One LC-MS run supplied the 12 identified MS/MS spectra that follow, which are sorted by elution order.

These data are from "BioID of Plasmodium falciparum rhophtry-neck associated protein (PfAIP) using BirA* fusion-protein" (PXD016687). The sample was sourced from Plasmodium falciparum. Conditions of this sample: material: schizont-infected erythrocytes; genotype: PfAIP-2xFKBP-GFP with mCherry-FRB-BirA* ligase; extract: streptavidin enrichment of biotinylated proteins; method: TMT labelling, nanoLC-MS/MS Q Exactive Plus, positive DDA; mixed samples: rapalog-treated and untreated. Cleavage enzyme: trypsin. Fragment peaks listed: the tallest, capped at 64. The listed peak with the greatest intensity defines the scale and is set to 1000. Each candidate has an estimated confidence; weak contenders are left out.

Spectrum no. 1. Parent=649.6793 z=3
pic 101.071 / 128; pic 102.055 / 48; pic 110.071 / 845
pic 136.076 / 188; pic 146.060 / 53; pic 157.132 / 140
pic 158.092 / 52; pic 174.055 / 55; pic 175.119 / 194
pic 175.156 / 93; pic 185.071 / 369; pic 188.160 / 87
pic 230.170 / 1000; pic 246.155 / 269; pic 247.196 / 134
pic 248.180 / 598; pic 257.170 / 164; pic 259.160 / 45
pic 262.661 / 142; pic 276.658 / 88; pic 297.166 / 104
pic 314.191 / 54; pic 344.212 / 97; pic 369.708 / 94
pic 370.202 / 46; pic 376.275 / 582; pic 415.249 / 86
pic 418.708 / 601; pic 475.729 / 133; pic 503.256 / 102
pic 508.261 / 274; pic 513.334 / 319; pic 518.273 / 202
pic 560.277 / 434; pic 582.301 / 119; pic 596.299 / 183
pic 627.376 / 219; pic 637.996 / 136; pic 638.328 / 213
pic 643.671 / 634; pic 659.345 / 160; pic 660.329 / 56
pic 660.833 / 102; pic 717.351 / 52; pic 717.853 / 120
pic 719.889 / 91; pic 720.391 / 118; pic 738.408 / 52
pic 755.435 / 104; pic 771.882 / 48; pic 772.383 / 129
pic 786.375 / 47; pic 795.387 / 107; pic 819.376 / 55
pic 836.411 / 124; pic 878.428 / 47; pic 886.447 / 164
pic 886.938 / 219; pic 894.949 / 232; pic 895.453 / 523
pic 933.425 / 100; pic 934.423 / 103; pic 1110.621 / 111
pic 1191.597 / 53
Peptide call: [TMT6plex]-YDRGDNLQQNHK[TMT6plex] as its M+1 isotope - 90%
Peak assignments:
| m/z | ion |
|---|---|
| 230.170 | tag ion |
| 110.071 | Imm-H |
| 643.671 | p-NH3(3+) |
| 418.708 | b5(2+) |
| 376.275 | y1 |
| 513.334 | y2 |
| 508.261 | b2 |
| 627.376 | y3 |
| 136.076 | Imm-Y |
| 596.299 | b8(2+) |
| 257.170 | y2(2+) |
| 475.729 | b6(2+) |
| 101.071 | Imm-Q |
| 836.411 | b5 |
| 717.853 | b10(2+) iso1 |
| 720.391 | y10(2+) iso1 |
| 1110.621 | y7 |
| 755.435 | y4 |
| 934.423 | b6-NH3 iso1 |
| 660.833 | b9(2+) iso1 |
| 933.425 | b6-NH3 |
| 369.708 | y4-NH3(2+) |
| 719.889 | y10(2+) |
| 660.329 | b9(2+) |
| 819.376 | b5-NH3 |
| 314.191 | y3(2+) |
| 1191.597 | b8 |
| 717.351 | b10(2+) |
| 738.408 | y4-NH3 |

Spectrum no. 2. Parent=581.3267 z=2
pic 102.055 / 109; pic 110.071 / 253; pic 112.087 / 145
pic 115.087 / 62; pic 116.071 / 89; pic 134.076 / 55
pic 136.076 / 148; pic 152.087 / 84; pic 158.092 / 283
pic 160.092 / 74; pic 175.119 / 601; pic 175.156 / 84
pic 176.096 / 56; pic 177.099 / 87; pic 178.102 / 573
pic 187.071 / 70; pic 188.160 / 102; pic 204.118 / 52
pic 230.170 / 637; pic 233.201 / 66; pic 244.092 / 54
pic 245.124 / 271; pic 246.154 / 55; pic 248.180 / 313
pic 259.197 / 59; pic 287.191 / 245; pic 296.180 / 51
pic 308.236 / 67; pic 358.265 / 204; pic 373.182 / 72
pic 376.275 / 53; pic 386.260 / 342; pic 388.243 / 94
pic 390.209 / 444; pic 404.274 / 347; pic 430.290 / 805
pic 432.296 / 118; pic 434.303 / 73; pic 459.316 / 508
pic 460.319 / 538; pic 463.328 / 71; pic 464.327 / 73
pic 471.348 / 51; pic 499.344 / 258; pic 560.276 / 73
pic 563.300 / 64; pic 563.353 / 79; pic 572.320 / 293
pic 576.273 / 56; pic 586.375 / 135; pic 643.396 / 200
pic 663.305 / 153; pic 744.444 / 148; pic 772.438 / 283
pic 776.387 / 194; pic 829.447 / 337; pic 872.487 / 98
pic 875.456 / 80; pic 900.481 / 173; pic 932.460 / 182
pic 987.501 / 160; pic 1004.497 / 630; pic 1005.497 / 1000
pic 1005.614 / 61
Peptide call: [TMT6plex]-GVLSGEGASR - 99%
Peak assignments:
| m/z | ion |
|---|---|
| 230.170 | tag ion |
| 175.119 | y1 |
| 390.209 | y4 |
| 386.260 | b2 |
| 572.320 | p-H2O(2+) |
| 158.092 | y1-NH3 |
| 772.438 | b6 |
| 245.124 | y2-NH3 |
| 499.344 | b3 |
| 287.191 | b1 |
| 358.265 | a2 |
| 643.396 | b5 |
| 776.387 | y8 |
| 663.305 | y7 |
| 744.444 | a6 |
| 112.087 | Imm-R-NH3 |
| 586.375 | b4 |
| 102.055 | Imm-E |
| 875.456 | y9 |
| 373.182 | y4-NH3 |
| 259.197 | a1 |
| 576.273 | y6 |
| 244.092 | internal GEG |
| 471.348 | a3 |

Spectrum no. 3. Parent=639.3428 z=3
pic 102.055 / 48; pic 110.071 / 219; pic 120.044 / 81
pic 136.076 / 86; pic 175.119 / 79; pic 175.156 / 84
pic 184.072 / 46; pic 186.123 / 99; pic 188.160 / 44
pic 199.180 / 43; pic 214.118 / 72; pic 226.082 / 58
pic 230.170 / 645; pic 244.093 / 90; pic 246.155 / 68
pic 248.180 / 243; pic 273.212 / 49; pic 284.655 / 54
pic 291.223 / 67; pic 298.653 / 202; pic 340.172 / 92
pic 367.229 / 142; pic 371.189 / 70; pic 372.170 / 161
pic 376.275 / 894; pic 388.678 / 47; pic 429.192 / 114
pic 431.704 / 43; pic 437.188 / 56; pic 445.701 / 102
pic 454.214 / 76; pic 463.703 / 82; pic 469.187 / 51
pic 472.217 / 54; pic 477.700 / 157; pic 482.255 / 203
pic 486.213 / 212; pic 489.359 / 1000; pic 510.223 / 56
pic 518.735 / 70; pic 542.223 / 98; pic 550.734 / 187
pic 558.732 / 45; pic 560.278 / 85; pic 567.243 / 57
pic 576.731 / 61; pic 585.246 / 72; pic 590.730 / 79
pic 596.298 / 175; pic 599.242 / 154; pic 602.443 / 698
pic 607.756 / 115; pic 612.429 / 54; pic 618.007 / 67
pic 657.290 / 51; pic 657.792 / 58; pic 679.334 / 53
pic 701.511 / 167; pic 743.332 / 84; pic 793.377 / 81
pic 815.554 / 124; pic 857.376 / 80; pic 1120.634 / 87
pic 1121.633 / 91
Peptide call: [TMT6plex]-HDNM[Oxidation]NNENVIIK[TMT6plex] as its M+1 isotope - 99%
Peak assignments:
| m/z | ion |
|---|---|
| 489.359 | y2 |
| 376.275 | y1 |
| 602.443 | y3 |
| 230.170 | tag ion |
| 110.071 | Imm-H |
| 486.213 | b6(2+) |
| 482.255 | b2 |
| 298.653 | b3(2+) |
| 550.734 | b7(2+) |
| 596.298 | b3 |
| 701.511 | y4 |
| 372.170 | b4(2+) |
| 477.700 | b6-NH3(2+) |
| 599.242 | b8-NH3(2+) |
| 367.229 | b1 |
| 815.554 | y5 |
| 607.756 | b8(2+) |
| 429.192 | b5(2+) |
| 186.123 | internal NV-CO |
| 542.223 | b7-NH3(2+) |
| 244.093 | internal NE |
| 743.332 | b4 |
| 793.377 | b5-CH4SO |
| 857.376 | b5 |
| 214.118 | internal NV |
| 657.792 | b9(2+) iso1 |
| 226.082 | internal NE-H2O |
| 679.334 | b4-CH4SO |
| 657.290 | b9(2+) |
| 102.055 | Imm-E |

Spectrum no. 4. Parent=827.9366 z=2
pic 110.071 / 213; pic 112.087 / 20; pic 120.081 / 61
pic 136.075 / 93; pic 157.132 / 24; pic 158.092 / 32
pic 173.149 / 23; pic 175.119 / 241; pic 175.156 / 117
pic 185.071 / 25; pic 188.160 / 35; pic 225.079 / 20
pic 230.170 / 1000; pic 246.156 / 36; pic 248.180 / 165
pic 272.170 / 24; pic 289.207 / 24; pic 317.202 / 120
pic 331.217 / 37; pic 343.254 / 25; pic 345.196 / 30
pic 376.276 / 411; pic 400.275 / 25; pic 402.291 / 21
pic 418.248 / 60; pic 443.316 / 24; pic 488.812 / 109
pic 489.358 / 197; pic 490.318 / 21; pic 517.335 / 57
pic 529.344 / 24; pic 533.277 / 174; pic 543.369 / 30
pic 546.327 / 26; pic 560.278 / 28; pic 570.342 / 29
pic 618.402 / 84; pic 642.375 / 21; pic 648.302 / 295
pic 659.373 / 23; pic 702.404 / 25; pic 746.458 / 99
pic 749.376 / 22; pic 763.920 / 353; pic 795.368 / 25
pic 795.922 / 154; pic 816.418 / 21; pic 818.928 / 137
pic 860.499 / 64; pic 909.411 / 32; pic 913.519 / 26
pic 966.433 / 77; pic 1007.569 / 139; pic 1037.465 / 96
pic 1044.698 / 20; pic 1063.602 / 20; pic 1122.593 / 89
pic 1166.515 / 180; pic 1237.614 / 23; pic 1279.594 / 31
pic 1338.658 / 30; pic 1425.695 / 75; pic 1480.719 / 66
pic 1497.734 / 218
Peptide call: [TMT6plex]-STDDFNGAQ[Deamidated]LK[TMT6plex] - 99%
Peak assignments:
| m/z | ion |
|---|---|
| 230.170 | tag ion |
| 376.276 | y1 |
| 648.302 | b4 |
| 489.358 | y2 |
| 1166.515 | b9 |
| 533.277 | b3 |
| 1007.569 | y7 |
| 818.928 | p-H2O(2+) |
| 317.202 | b1 |
| 746.458 | y5 |
| 1037.465 | b8 |
| 1122.593 | y8 |
| 618.402 | y3 |
| 966.433 | b7 |
| 860.499 | y6 |
| 120.081 | Imm-F |
| 418.248 | b2 |
| 909.411 | b6 |
| 1279.594 | b10 |
| 1338.658 | y10 |
| 795.368 | b5 |
| 289.207 | a1 |
| 1237.614 | y9 |

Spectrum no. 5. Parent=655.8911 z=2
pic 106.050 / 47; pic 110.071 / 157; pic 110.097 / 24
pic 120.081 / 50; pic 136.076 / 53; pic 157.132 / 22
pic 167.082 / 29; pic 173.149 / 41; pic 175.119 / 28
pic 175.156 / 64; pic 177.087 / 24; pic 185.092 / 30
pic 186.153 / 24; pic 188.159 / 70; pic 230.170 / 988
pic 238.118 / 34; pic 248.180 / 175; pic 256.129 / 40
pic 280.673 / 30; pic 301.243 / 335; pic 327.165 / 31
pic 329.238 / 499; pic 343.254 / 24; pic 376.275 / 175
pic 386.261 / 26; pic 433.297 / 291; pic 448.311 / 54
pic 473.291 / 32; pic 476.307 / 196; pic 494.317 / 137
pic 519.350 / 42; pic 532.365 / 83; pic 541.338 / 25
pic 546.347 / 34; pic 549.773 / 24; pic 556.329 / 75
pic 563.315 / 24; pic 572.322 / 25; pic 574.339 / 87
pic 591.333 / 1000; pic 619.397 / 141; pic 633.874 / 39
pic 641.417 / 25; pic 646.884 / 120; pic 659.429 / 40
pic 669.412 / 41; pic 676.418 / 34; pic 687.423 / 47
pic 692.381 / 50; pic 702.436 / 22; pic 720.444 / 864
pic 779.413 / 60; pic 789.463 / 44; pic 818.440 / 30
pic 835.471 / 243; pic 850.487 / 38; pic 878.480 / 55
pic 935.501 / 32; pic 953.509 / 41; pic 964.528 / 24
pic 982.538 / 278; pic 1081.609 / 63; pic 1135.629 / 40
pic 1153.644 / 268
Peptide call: [TMT6plex]-VFN[Deamidated]TSVGK[TMT6plex] - 99%
Peak assignments:
| m/z | ion |
|---|---|
| 591.333 | b3 |
| 230.170 | tag ion |
| 720.444 | y5 |
| 329.238 | b1 |
| 301.243 | a1 |
| 433.297 | y2 |
| 982.538 | y7 |
| 835.471 | y6 |
| 476.307 | b2 |
| 376.275 | y1 |
| 619.397 | y4 |
| 646.884 | p-H2O(2+) |
| 532.365 | y3 |
| 779.413 | b5 |
| 878.480 | b6 |
| 448.311 | a2 |
| 120.081 | Imm-F |
| 692.381 | b4 |
| 850.487 | a6 |
| 935.501 | b7 |
| 818.440 | y6-NH3 |
| 964.528 | y7-H2O |
| 702.436 | y5-H2O |

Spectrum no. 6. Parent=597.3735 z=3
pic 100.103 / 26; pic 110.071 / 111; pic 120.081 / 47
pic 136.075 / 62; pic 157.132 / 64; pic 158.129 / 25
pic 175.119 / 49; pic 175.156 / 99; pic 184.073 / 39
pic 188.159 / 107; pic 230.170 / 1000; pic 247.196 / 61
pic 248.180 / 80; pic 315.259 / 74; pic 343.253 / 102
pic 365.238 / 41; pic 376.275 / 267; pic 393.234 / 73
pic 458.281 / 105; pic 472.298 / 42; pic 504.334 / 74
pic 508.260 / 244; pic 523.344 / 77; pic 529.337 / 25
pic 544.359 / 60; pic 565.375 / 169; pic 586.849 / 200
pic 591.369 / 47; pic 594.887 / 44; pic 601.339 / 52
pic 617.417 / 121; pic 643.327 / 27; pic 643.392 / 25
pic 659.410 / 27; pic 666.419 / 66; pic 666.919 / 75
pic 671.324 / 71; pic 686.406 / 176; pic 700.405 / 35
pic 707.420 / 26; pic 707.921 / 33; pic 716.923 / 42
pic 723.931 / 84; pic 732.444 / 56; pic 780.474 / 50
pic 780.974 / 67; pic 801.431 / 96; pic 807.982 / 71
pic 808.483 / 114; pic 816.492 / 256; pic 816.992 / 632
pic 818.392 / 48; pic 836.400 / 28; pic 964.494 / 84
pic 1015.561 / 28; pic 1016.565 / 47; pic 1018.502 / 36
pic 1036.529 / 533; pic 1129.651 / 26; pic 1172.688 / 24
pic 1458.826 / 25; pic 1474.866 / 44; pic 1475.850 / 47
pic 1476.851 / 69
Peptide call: [TMT6plex]-LEEVK[TMT6plex]DIQK[TMT6plex] as its M+1 isotope - 99%
Peak assignments:
| m/z | ion |
|---|---|
| 230.170 | tag ion |
| 376.275 | y1 |
| 586.849 | b6(2+) |
| 617.417 | y3 |
| 343.253 | b1 |
| 723.931 | y8(2+) |
| 315.259 | a1 |
| 504.334 | y2 |
| 732.444 | y4 |
| 601.339 | b3 |
| 591.369 | p-NH3(3+) |
| 594.887 | y6(2+) |
| 472.298 | b2 |
| 700.405 | b4 |
| 707.921 | b8(2+) iso1 |
| 659.410 | y7(2+) |
| 707.420 | b8(2+) |
| 529.337 | b5(2+) |
| 643.392 | b7(2+) |
| 1172.688 | b6 |

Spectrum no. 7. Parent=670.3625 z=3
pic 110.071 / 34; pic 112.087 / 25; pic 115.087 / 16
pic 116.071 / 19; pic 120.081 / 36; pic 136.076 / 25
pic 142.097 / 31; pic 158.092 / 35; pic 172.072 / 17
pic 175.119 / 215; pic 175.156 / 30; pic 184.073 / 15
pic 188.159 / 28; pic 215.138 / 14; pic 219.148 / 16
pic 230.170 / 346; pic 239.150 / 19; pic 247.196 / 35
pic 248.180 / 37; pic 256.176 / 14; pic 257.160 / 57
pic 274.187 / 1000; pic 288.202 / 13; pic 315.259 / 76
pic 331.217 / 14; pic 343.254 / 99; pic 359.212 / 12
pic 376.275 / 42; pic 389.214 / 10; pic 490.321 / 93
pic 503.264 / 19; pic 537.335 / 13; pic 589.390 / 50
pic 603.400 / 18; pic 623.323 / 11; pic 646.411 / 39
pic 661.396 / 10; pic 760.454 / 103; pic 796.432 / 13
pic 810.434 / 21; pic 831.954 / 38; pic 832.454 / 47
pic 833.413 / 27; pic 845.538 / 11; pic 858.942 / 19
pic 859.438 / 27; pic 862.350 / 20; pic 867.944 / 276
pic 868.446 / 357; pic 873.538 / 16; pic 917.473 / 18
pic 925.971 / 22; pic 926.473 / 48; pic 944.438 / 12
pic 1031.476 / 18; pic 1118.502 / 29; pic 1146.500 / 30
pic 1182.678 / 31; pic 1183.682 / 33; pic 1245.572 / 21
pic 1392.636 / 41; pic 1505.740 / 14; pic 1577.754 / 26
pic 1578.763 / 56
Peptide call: [TMT6plex]-IFVGNISSSAREEDVR as its M+1 isotope - 99%
Peak assignments:
| m/z | ion |
|---|---|
| 274.187 | y2 |
| 868.446 | b14(2+) iso1 |
| 230.170 | tag ion |
| 867.944 | b14(2+) |
| 175.119 | y1 |
| 760.454 | b5 |
| 343.254 | b1 |
| 490.321 | b2 |
| 315.259 | a1 |
| 257.160 | y2-NH3 |
| 589.390 | b3 |
| 646.411 | b4 |
| 120.081 | Imm-F |
| 158.092 | y1-NH3 |
| 1118.502 | y10-NH3 |
| 859.438 | b14-NH3(2+) |
| 833.413 | y15(2+) |
| 112.087 | Imm-R-NH3 |
| 810.434 | b13(2+) |
| 858.942 | b14-H2O(2+) |
| 917.473 | b15(2+) |
| 1031.476 | y9-NH3 |
| 172.072 | internal GN |
| 873.538 | b6 |
| 256.176 | y2-H2O |
| 944.438 | y8-NH3 |
| 845.538 | a6 |
| 389.214 | y3 |

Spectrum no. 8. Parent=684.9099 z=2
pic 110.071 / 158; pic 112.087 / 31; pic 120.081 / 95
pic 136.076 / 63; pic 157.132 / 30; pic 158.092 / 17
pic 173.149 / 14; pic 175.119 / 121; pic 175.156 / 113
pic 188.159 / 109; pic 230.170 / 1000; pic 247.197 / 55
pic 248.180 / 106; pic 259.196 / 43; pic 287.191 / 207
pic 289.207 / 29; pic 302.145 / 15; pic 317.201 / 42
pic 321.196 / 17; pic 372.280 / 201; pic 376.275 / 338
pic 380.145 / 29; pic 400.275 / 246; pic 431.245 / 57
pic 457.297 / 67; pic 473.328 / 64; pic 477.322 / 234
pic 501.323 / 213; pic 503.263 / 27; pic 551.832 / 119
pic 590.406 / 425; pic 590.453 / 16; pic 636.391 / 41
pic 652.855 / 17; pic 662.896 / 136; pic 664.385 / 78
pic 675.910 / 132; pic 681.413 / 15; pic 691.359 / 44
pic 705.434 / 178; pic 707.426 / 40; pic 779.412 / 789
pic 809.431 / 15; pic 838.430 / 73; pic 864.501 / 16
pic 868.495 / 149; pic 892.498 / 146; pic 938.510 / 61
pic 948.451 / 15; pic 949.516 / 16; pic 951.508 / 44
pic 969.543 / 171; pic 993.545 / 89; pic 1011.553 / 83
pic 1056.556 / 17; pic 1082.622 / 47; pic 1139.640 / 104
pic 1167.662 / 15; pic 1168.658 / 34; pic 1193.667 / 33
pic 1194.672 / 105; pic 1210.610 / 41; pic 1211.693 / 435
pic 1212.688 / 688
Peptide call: [TMT6plex]-GLTYDITK[TMT6plex] - 99%
Peak assignments:
| m/z | ion |
|---|---|
| 230.170 | tag ion |
| 779.412 | b5 |
| 590.406 | y3 |
| 376.275 | y1 |
| 400.275 | b2 |
| 477.322 | y2 |
| 501.323 | b3 |
| 287.191 | b1 |
| 372.280 | a2 |
| 705.434 | y4 |
| 969.543 | y6 |
| 868.495 | y5 |
| 892.498 | b6 |
| 675.910 | p-H2O(2+) |
| 993.545 | b7 |
| 664.385 | b4 |
| 473.328 | a3 |
| 136.076 | Imm-Y |
| 1082.622 | y7 |
| 259.196 | a1 |
| 636.391 | a4 |
| 380.145 | internal TYD |
| 864.501 | a6 |

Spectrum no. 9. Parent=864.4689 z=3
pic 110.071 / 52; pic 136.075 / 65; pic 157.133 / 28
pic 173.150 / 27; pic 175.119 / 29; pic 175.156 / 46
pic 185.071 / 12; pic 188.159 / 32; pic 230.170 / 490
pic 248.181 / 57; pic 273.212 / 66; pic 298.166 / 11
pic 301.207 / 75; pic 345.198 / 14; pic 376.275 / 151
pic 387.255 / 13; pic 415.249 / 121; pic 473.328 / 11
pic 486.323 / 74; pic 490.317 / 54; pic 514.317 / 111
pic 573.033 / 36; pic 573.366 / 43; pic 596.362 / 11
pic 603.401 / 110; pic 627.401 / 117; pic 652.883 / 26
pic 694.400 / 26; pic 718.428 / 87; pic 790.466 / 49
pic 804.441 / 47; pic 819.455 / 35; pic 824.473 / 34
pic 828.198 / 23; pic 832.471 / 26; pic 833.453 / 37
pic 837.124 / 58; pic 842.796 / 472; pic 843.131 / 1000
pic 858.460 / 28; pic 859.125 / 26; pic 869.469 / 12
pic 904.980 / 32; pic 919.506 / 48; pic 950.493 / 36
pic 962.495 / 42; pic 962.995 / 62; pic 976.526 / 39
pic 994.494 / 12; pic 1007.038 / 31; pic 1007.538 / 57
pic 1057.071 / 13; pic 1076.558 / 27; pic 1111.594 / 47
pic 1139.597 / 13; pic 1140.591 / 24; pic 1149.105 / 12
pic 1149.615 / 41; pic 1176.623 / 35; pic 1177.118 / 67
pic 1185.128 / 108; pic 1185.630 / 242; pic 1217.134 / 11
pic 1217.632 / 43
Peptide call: [TMT6plex]-ANVLYEGYM[Oxidation]NK[TMT6plex]DDINK[TMT6plex] as its M+1 isotope - 99%
Peak assignments:
| m/z | ion |
|---|---|
| 843.131 | p-CH4SO(3+) iso1 |
| 230.170 | tag ion |
| 842.796 | p-CH4SO(3+) |
| 376.275 | y1 |
| 415.249 | b2 |
| 627.401 | b4 |
| 514.317 | b3 |
| 603.401 | y3 |
| 718.428 | y4 |
| 301.207 | b1 |
| 486.323 | a3 |
| 273.212 | a1 |
| 136.075 | Imm-Y |
| 490.317 | y2 |
| 790.466 | b5 |
| 919.506 | b6 |
| 1111.594 | a8 |
| 976.526 | b7 |
| 833.453 | y5 |
| 858.460 | p-NH3(3+) |
| 652.883 | y7(2+) |
| 1140.591 | b8 iso1 |
| 1139.597 | b8 |
| 387.255 | a2 |
| 994.494 | b13(2+) |

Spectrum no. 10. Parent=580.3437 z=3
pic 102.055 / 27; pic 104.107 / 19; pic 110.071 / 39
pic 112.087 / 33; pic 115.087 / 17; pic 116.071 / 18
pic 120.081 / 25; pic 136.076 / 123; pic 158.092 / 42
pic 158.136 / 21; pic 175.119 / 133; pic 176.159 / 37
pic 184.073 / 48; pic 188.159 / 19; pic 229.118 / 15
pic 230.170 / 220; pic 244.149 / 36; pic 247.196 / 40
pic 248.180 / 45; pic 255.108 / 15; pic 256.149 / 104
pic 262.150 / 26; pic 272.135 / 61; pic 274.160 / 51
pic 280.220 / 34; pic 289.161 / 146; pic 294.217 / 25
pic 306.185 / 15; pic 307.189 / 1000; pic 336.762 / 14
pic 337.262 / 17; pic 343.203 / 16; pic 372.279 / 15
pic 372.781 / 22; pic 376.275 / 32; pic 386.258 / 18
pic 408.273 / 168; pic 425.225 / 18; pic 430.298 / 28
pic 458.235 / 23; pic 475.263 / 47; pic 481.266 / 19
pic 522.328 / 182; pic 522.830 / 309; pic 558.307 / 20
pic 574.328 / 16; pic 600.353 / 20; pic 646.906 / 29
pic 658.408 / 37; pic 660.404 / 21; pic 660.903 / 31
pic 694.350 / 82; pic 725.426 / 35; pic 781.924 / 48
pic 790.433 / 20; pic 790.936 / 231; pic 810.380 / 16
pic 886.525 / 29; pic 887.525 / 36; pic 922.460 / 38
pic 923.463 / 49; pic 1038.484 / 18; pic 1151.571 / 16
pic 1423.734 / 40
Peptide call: [TMT6plex]-K[TMT6plex]LDLDLYENR as its M+2 isotope - 99%
Peak assignments:
| m/z | ion |
|---|---|
| 522.830 | b5(2+) iso1 |
| 230.170 | tag ion |
| 522.328 | b5(2+) |
| 408.273 | b3(2+) |
| 289.161 | y2 |
| 175.119 | y1 |
| 136.076 | Imm-Y |
| 694.350 | y5 |
| 272.135 | y2-NH3 |
| 923.463 | y7 iso1 |
| 158.092 | y1-NH3 |
| 922.460 | y7 |
| 112.087 | Imm-R-NH3 |
| 660.903 | b7(2+) iso1 |
| 102.055 | Imm-E |
| 294.217 | b1(2+) |
| 660.404 | b7(2+) |

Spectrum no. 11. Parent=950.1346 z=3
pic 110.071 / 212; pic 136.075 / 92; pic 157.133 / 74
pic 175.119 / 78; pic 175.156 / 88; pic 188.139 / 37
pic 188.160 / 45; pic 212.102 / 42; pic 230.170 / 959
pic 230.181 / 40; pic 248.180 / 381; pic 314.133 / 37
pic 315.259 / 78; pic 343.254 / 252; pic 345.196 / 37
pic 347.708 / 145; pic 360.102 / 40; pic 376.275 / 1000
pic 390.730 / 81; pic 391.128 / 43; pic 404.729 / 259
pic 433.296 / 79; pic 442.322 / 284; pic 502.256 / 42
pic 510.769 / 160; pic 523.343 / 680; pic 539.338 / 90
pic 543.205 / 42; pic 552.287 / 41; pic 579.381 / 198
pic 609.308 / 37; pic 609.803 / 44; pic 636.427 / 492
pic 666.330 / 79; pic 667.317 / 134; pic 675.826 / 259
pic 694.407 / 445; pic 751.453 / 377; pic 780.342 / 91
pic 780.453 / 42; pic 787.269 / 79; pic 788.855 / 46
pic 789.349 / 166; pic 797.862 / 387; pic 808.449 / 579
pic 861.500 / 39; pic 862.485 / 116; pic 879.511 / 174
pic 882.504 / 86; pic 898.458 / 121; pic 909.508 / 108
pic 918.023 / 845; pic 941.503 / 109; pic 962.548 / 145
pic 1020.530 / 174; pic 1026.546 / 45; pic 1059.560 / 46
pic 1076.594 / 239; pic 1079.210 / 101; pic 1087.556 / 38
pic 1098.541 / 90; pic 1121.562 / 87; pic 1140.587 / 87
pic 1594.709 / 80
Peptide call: [TMT6plex]-IVHDNPDTNDEDINM[Oxidation]QN[Deamidated]LFK[TMT6plex] as its M+1 isotope - 90%
Peak assignments:
| m/z | ion |
|---|---|
| 376.275 | y1 |
| 230.170 | tag ion |
| 523.343 | y2 |
| 808.449 | b5 |
| 636.427 | y3 |
| 694.407 | b4 |
| 797.862 | b12(2+) |
| 751.453 | y4 |
| 442.322 | b2 |
| 404.729 | b5(2+) |
| 675.826 | b10(2+) |
| 343.254 | b1 |
| 1076.594 | y7-CH4SO |
| 110.071 | Imm-H |
| 579.381 | b3 |
| 1020.530 | b7 |
| 879.511 | y5 |
| 789.349 | b12-NH3(2+) |
| 510.769 | b7(2+) |
| 347.708 | b4(2+) |
| 962.548 | y6-CH4SO |
| 667.317 | b10-NH3(2+) |
| 862.485 | y5-NH3 |
| 1140.587 | y7 |
| 1594.709 | b12 |
| 315.259 | a1 |
| 788.855 | b12-H2O(2+) |
| 1026.546 | y6 |
| 609.803 | b9-NH3(2+) |
| 391.128 | internal M[Oxidation]QN[Deamidated] |
| 502.256 | b7-NH3(2+) |
| 780.453 | a5 |
| 543.205 | internal PDTND |
| 212.102 | internal NP |
| 552.287 | b8-H2O(2+) |
| 360.102 | internal DED |
| 314.133 | internal PDT |
| 609.308 | b9-H2O(2+) |

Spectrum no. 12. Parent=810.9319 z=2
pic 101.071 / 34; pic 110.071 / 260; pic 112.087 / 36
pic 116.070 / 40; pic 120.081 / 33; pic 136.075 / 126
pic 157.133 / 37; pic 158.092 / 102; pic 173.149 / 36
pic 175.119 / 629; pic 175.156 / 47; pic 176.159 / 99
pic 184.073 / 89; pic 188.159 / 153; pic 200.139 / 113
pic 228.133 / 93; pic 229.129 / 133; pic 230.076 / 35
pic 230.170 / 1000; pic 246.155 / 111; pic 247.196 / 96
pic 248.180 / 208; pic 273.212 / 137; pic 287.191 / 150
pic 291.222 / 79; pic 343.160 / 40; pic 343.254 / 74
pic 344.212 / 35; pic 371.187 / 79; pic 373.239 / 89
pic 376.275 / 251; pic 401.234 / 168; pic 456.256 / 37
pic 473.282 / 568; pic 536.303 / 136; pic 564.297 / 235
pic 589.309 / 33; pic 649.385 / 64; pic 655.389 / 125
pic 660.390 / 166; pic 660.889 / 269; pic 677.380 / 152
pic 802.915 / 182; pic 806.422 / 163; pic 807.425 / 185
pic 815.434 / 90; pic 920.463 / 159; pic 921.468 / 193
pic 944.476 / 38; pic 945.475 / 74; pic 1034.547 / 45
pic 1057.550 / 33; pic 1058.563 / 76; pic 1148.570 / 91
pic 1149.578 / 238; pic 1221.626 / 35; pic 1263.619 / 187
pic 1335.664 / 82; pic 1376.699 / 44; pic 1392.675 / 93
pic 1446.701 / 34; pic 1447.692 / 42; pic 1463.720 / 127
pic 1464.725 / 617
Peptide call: [TMT6plex]-GNYIENIN[Deamidated]NIAR - 98%
Peak assignments:
| m/z | ion |
|---|---|
| 230.170 | tag ion |
| 175.119 | y1 |
| 473.282 | y4 |
| 564.297 | b3 |
| 401.234 | b2 |
| 806.422 | b5 |
| 920.463 | b6 |
| 677.380 | b4 |
| 287.191 | b1 |
| 536.303 | a3 |
| 229.129 | y2-NH3 |
| 136.075 | Imm-Y |
| 246.155 | y2 |
| 158.092 | y1-NH3 |
| 1148.570 | b8 |
| 815.434 | y7 |
| 373.239 | a2 |
| 649.385 | a4 |
| 343.160 | internal NIN[Deamidated] |
| 944.476 | y8 |
| 456.256 | y4-NH3 |
| 112.087 | Imm-R-NH3 |